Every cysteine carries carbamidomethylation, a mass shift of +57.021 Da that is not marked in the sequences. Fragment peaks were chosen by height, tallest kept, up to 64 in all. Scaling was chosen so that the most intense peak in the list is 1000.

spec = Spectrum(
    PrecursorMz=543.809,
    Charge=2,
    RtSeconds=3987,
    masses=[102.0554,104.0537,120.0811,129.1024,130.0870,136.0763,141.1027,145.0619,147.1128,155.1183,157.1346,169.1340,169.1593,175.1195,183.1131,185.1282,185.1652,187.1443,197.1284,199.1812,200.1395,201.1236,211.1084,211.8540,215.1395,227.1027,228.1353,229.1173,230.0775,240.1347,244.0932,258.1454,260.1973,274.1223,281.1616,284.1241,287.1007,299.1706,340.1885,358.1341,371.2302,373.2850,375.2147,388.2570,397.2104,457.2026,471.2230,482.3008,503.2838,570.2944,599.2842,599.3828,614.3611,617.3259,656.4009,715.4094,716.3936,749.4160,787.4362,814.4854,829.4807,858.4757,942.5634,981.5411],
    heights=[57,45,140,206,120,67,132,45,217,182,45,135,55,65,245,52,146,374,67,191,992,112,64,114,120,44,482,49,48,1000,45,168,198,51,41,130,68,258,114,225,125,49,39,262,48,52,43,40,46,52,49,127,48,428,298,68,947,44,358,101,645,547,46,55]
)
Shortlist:
1. [Carbamyl]-TIIVNDGAIK - 90%
PTMs: carbamylation on the N-terminus
Intensity explained: 42%
Backbone bonds with an ion: 8 of 9
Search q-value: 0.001
Protein match: Oxidoreductase (CD630_16230, Q186H7)
Order not shown by the fragments: G7-A8
Ions assigned: 147.1128 [y(1)], 260.1973 [y(2)], 388.2570 [y(4)], 503.2838 [y(5)], 617.3259 [y(6)], 716.3936 [y(7)], 829.4807 [y(8)], 942.5634 [y(9)], 145.0619 [b(1)], 258.1454 [b(2)], 371.2302 [b(3)], 129.1024 [y(1)-H2O], 130.0870 [y(1)-NH3], 240.1347 [b(2)-H2O], 244.0932 [int. DGA], 287.1007 [int. NDG], 358.1341 [int. NDGA]

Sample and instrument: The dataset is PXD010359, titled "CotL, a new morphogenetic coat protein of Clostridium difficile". The sample originates from Clostridioides difficile 630. The sample: strain: 630; material: spores; extract: total spore proteins, urea 8 M. The sample was digested using trypsin. Spectra from Q Exactive HF, fragmentation method HCD.